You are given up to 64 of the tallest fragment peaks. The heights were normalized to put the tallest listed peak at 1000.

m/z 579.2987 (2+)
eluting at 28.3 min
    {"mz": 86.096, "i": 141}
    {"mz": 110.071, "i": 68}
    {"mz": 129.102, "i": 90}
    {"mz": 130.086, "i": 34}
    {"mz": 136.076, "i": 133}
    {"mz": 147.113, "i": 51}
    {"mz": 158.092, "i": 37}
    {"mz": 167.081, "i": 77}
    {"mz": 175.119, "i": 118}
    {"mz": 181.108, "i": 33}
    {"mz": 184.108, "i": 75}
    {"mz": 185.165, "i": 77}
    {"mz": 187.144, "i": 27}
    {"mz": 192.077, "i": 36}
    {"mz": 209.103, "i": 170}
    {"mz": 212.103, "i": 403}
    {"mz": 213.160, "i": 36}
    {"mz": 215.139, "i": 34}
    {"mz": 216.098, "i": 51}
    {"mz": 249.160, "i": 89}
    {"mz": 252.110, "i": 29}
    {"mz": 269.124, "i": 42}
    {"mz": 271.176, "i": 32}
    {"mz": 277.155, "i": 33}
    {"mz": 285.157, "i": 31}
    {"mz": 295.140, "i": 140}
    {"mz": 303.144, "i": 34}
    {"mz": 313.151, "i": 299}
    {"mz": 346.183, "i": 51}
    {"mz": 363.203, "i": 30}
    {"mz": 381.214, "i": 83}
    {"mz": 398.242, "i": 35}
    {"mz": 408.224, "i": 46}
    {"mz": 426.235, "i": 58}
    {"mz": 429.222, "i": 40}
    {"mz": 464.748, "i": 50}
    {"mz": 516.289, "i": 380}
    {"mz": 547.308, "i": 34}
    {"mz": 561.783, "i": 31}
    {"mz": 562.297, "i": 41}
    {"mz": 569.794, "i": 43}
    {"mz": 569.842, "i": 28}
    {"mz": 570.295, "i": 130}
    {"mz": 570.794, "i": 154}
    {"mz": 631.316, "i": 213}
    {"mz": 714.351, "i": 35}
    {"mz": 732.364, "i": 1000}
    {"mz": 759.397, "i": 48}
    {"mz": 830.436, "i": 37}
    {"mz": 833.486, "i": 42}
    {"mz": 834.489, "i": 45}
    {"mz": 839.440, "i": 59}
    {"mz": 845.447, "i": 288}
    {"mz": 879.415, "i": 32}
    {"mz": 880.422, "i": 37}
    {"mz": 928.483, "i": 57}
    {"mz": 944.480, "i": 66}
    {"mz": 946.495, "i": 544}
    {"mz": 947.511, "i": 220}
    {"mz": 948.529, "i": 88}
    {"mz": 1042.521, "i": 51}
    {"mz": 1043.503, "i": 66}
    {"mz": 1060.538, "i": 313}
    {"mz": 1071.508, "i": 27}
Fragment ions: y7 at 732.36; y9 at 946.50; b2 at 212.10; y5 at 516.29; y10 at 1060.54; b3 at 313.15; y8 at 845.45; y6 at 631.32; precursor-H2O++ isotope at 570.79; immonium L/I at 86.10; b3-H2O at 295.14; precursor-H2O++ at 570.30; y1 at 175.12; a2 at 184.11; y10-NH3 at 1043.50; b4 at 426.24; y9-H2O at 928.48; y3 at 346.18; int(NT) at 216.10; y10-H2O at 1042.52; y9-H2O++ at 464.75; b4-H2O at 408.22; y1-NH3 at 158.09; y7-H2O at 714.35; a4 at 398.24; int(TI) at 215.14; a3 at 285.16; int(TI-CO) at 187.14
Proposed peptide: PNTITDGLNGR
Probability correct: 0.99
Share of listed intensity explained: 70%
Bonds covered: 8 of 10

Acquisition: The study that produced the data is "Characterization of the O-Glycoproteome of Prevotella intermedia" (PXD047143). Species sampled: Prevotella intermedia ATCC 25611 = DSM 20706. Conditions of this sample: strain: ATCC 25611. The peptides come from proteins digested with trypsin. Instrument used: Orbitrap Fusion Lumos.